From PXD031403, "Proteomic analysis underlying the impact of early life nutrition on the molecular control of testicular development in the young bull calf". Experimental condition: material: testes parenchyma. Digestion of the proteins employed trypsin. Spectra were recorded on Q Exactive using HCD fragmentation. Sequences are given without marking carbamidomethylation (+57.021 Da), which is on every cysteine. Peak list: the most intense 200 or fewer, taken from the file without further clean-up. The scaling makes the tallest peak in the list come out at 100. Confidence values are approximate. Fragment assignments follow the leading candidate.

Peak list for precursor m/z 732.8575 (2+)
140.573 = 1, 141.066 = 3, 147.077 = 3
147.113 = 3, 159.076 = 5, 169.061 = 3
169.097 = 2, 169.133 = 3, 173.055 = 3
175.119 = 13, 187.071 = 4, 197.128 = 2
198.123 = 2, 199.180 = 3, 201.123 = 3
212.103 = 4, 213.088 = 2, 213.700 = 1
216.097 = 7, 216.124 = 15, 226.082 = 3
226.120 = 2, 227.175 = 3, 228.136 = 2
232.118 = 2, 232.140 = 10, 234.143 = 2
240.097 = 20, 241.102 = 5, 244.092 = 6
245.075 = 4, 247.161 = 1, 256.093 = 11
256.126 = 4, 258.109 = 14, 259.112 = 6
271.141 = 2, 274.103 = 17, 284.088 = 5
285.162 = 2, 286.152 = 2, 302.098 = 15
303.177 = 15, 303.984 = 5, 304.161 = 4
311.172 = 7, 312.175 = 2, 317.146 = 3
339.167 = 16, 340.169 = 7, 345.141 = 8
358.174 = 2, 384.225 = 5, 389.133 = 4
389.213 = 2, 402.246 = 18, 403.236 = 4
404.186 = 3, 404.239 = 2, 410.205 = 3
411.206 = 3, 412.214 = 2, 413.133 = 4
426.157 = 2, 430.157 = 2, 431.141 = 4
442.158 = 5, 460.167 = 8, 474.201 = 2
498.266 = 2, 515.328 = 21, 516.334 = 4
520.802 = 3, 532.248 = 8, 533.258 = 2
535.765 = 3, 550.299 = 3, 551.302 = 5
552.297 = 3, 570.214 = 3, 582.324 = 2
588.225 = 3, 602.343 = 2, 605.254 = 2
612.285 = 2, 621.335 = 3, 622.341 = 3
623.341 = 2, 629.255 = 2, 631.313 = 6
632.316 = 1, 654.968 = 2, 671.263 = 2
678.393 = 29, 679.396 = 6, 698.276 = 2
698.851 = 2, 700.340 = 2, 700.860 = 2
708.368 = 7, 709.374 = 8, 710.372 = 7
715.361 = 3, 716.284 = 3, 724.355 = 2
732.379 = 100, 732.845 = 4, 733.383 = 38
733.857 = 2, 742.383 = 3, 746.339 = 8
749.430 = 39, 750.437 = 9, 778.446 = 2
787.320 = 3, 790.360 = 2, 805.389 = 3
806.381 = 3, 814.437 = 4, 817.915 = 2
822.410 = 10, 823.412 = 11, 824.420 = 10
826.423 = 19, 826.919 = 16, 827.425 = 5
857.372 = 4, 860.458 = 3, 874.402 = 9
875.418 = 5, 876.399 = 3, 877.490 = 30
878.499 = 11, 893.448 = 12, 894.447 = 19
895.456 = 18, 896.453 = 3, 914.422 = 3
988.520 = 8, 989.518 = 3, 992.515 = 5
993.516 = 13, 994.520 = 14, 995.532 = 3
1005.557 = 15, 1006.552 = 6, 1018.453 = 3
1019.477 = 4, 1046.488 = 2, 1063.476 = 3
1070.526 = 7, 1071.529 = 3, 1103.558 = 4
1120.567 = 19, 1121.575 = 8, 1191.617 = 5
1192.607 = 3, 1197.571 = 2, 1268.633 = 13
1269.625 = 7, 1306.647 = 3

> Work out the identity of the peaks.
175.12 is y1 | 303.18 is y2 | 402.25 is y3 | 515.33 is y4 | 678.39 is y5 | 749.43 is y6 | 877.49 is y7 | 1120.57 is y9 | 1191.62 is y10 | 1306.65 is y11 | 159.08 is b2 | 274.10 is b3 | 345.14 is b4 | 460.17 is b5 | 588.23 is b6 | 716.28 is b7 | 787.32 is b8 | 1063.48 is b10 | 286.15 is y2-NH3 | 860.46 is y7-NH3 | 988.52 is y8-NH3 | 141.07 is b2-H2O | 256.09 is b3-H2O | 442.16 is b5-H2O | 570.21 is b6-H2O | 698.28 is b7-H2O | 317.15 is a4 | 187.07 is int(DA) | 216.10 is int(DQ-CO) | 228.14 is int(VQ) | 244.09 is int(DQ) | 302.10 is int(DAD) | 389.13 is int(SDAD) | 430.16 is int(DADQ) | 516.33 is y4 isotope | 679.40 is y5 isotope | 750.44 is y6 isotope | 878.50 is y7 isotope | 989.52 is y8-NH3 isotope | 1121.58 is y9 isotope

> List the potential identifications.
ASDADQQAYLVQR
Estimated probability: 99%

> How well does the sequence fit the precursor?
theoretical_mz=732.8575; error=0.0 ppm.

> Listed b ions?
b2, b3, b4, b5, b6, b7, b8 and b10.